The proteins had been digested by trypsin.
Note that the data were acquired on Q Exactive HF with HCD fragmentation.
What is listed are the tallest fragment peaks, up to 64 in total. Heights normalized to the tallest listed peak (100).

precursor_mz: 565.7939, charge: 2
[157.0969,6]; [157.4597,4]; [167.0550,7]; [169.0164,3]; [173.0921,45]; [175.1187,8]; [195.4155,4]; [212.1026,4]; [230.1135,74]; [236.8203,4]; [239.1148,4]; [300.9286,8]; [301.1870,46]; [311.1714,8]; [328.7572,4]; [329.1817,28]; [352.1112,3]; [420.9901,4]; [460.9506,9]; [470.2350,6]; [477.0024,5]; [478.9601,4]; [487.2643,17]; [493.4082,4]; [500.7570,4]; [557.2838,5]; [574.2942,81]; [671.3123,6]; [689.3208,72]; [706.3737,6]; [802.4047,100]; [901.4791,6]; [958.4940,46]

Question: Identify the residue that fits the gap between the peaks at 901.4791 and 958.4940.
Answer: Peak-to-peak difference 57.0149; matches glycine (G), residue mass 57.0215.

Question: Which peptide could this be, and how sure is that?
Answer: TAGVLDSPNTR (prob. 99%)

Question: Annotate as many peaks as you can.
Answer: GV internal (157.0969), b2 (173.0921), y1 (175.1187), b3-H2O (212.1026), b3 (230.1135), a4 (301.1870), b4-H2O (311.1714), b4 (329.1817), y4-NH3 (470.2350), y4 (487.2643), y5 (574.2942), y6-H2O (671.3123), y6 (689.3208), y7 (802.4047), y8 (901.4791), y9 (958.4940)

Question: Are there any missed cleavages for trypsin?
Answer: Missed sites: 0.

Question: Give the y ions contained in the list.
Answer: y1, y4, y5, y6, y7, y8 and y9.

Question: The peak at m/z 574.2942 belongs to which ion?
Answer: You are looking at y5 at m/z 574.2942, which corresponds to the last 5 residues (SPNTR), charge 1+.

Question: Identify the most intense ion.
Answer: m/z 802.4047 represents y7, namely the last 7 residues (LDSPNTR), charge 1+.